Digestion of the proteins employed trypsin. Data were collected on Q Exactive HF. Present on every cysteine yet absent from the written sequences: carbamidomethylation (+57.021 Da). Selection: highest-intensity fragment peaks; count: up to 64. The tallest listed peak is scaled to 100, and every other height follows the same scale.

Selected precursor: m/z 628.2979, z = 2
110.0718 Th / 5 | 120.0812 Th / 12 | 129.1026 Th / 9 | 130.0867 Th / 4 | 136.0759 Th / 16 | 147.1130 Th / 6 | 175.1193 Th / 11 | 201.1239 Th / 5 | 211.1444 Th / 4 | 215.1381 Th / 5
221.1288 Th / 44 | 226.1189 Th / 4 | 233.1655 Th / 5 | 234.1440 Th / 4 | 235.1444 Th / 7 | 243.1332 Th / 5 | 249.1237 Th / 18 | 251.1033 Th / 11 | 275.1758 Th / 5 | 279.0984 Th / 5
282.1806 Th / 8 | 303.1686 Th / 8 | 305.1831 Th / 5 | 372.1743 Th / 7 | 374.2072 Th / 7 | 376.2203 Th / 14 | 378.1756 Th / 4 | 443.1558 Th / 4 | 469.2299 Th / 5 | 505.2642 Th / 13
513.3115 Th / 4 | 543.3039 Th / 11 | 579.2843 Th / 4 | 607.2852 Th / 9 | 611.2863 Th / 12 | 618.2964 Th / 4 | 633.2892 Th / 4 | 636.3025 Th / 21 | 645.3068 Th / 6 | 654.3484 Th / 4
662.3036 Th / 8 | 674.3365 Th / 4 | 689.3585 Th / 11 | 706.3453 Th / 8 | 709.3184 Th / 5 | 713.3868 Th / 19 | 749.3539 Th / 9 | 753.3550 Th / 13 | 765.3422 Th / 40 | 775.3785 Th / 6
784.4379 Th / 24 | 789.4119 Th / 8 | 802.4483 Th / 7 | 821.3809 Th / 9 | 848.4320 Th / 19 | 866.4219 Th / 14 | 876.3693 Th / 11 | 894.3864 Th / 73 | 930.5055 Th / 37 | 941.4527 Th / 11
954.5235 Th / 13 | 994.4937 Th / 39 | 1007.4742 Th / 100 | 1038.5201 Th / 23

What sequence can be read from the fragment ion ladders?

The 2+ precursor at m/z 628.2979 corresponds to a neutral mass of 1254.581 Da.

Reading the y ions from the C-terminus, with water plus a proton (19.018) as the start:
y1 147.1130: +128.0952 = K
y2 234.1440: +87.0310 = S
y3 305.1831: +71.0391 = A
y4 376.2203: +71.0372 = A
y5 505.2642: +129.0439 = E
y6 636.3025: +131.0383 = M
y7 765.3422: +129.0397 = E
y8 894.3864: +129.0442 = E
y9 1007.4742: +113.0878 = L/I
Whole peptide (MH+) minus the last y ion: 248.11 = a mass that would fit F + T

Partial sequence: (248.11 Da)LEEMEAASK. I and L are not distinguished.

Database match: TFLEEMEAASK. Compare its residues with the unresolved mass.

TF accounts for the 248.11 gap (calc. 248.116).
Total: 1254.580 Da calculated, 1254.581 Da from the precursor.

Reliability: 99%
Explained peaks: immonium F = 120.0812; y1-H2O = 129.1026; y1-NH3 = 130.0867; y1 = 147.1130; LE-CO internal = 215.1381; a2 = 221.1288; y2 = 234.1440; LE internal = 243.1332; b2 = 249.1237; y3 = 305.1831; LEE internal = 372.1743; y4 = 376.2203; y5 = 505.2642; y6-H2O = 618.2964; y6 = 636.3025; y7 = 765.3422; y8-H2O = 876.3693; y8 = 894.3864; y9 = 1007.4742